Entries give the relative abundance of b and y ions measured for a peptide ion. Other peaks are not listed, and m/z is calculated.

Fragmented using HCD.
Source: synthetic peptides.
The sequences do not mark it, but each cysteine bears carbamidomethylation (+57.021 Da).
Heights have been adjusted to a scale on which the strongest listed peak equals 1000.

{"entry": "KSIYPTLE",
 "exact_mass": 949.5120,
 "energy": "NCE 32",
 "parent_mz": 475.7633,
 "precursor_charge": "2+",
 "mass": [148.060, 216.134, 261.145, 295.171, 329.218, 345.695, 459.245, 492.282, 589.334, 622.308, 690.382, 803.466],
 "rel_int": [1000, 40, 420, 20, 90, 30, 260, 540, 40, 30, 460, 160],
 "assignment": ["y1", "b2", "y2", "b5 2+", "b3", "b6 2+", "y4", "b4", "b5", "y5", "b6", "b7"]}

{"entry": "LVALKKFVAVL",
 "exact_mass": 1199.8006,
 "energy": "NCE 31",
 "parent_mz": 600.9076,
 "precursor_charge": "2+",
 "mass": [132.102, 213.160, 231.170, 284.197, 302.207, 327.239, 397.281, 402.771, 450.307, 459.313, 485.826, 494.831, 525.376, 535.360, 544.366, 653.471, 676.439, 800.539, 804.534, 899.608, 917.618, 970.645, 988.655, 1069.713, 1087.724],
 "rel_int": [161, 1000, 344, 484, 43, 11, 86, 21, 43, 43, 108, 430, 21, 183, 237, 32, 108, 75, 183, 161, 86, 280, 301, 54, 11],
 "assignment": ["y1", "b2", "y2", "b3", "y3", "b6 2+", "b4", "y7 2+", "b8 2+", "y8 2+", "b9 2+", "y9 2+", "b5", "b10 2+", "y10 2+", "b6", "y6", "b7", "y7", "b8", "y8", "b9", "y9", "b10", "y10"]}

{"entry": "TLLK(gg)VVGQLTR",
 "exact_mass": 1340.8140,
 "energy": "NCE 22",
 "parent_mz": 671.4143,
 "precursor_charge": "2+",
 "mass": [175.119, 215.139, 276.167, 328.223, 389.251, 507.806, 517.309, 564.348, 570.361, 574.331, 620.890, 669.429, 673.399, 768.498, 772.468, 825.519, 953.578, 1014.605, 1066.662, 1127.690, 1167.710],
 "rel_int": [180, 190, 200, 100, 130, 260, 110, 1000, 330, 820, 50, 380, 650, 440, 640, 80, 80, 260, 120, 100, 110],
 "assignment": ["y1", "b2", "y2", "b3", "y3", "y8 2+", "y4", "y9 2+", "b4", "y5", "y10 2+", "b5", "y6", "b6", "y7", "b7", "b8", "y8", "b9", "y9", "b10"]}

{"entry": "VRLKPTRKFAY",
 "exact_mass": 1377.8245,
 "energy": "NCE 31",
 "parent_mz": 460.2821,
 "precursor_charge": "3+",
 "mass": [182.081, 249.182, 253.118, 256.177, 297.708, 369.261, 393.219, 426.282, 441.745, 490.330, 497.356, 505.793, 528.282, 562.335, 563.864, 599.383, 684.383, 785.430, 882.483],
 "rel_int": [1000, 30, 150, 110, 50, 30, 20, 90, 130, 250, 230, 20, 20, 30, 350, 860, 30, 50, 110],
 "assignment": ["y1", "b4 2+", "y2", "b2", "b5 2+", "b3", "y6 2+", "b7 2+", "y7 2+", "b8 2+", "b4", "y8 2+", "y4", "y9 2+", "b9 2+", "b10 2+", "y5", "y6", "y7"]}

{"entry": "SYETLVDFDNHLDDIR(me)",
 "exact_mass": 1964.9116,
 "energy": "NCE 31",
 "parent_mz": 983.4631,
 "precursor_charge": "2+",
 "mass": [189.135, 251.103, 302.219, 380.145, 417.246, 481.193, 532.273, 579.781, 594.277, 637.294, 645.357, 686.828, 693.345, 743.370, 782.416, 793.894, 858.415, 896.458, 1011.485, 1158.554, 1273.581, 1372.649, 1485.733, 1586.781, 1664.708],
 "rel_int": [140, 290, 1000, 210, 150, 330, 90, 110, 130, 100, 120, 100, 30, 130, 160, 150, 100, 220, 250, 350, 960, 530, 150, 90, 110],
 "assignment": ["y1", "b2", "y2", "b3", "y3", "b4", "y4", "y9 2+", "b5", "y10 2+", "y5", "y11 2+", "b6", "y12 2+", "y6", "y13 2+", "y14 2+", "y7", "y8", "y9", "y10", "y11", "y12", "y13", "b14"]}

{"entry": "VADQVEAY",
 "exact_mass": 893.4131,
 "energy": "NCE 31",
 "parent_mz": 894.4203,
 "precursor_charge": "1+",
 "mass": [171.113, 182.081, 253.118, 286.140, 382.161, 414.198, 513.267, 642.309],
 "rel_int": [320, 90, 80, 310, 20, 1000, 260, 90],
 "assignment": ["b2", "y1", "y2", "b3", "y3", "b4", "b5", "b6"]}

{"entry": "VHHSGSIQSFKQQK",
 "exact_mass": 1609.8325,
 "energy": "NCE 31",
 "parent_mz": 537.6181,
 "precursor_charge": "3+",
 "mass": [147.113, 237.135, 275.171, 303.143, 339.700, 359.685, 374.194, 383.216, 403.230, 423.714, 447.246, 461.226, 467.230, 503.788, 518.247, 531.325, 547.304, 575.814, 605.279, 619.330, 668.841, 678.393, 687.860, 718.363, 732.871, 756.389, 765.425, 846.422, 893.484, 1150.621, 1237.654],
 "rel_int": [60, 520, 30, 20, 20, 30, 100, 40, 40, 70, 30, 20, 20, 20, 20, 70, 10, 50, 100, 270, 20, 80, 1000, 70, 30, 30, 220, 20, 80, 50, 30],
 "assignment": ["y1", "b2", "y2", "b6 2+", "y5 2+", "b7 2+", "b3", "y6 2+", "y3", "b8 2+", "y7 2+", "b4", "b9 2+", "y8 2+", "b5", "y4", "y9 2+", "y10 2+", "b6", "y11 2+", "b12 2+", "y5", "y12 2+", "b7", "b13 2+", "y13 2+", "y6", "b8", "y7", "y10", "y11"]}

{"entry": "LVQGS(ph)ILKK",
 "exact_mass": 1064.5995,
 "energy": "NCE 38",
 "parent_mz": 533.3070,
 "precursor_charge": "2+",
 "mass": [147.113, 213.160, 275.208, 341.218, 388.292, 476.765, 501.376, 668.374, 725.396, 853.454, 952.523],
 "rel_int": [660, 770, 1000, 60, 560, 40, 210, 50, 60, 50, 70],
 "assignment": ["y1", "b2", "y2", "b3", "y3", "y8 2+", "y4", "y5", "y6", "y7", "y8"]}

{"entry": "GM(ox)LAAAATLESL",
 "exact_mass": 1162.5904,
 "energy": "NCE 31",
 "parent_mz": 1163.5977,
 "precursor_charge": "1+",
 "mass": [205.064, 318.148, 389.185, 460.222, 531.260, 602.297, 703.344, 816.428],
 "rel_int": [320, 570, 500, 790, 1000, 530, 310, 190],
 "assignment": ["b2", "b3", "b4", "b5", "b6", "b7", "b8", "b9"]}

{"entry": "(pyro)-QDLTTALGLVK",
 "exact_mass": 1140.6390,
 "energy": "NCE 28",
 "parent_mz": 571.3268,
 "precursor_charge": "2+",
 "mass": [147.113, 227.066, 246.181, 340.150, 359.265, 401.755, 416.287, 441.198, 529.371, 542.246, 600.408, 613.283, 701.456, 783.388, 802.503],
 "rel_int": [240, 40, 180, 180, 60, 80, 390, 380, 480, 40, 700, 60, 1000, 100, 420],
 "assignment": ["y1", "b2", "y2", "b3", "y3", "y8 2+", "y4", "b4", "y5", "b5", "y6", "b6", "y7", "b8", "y8"]}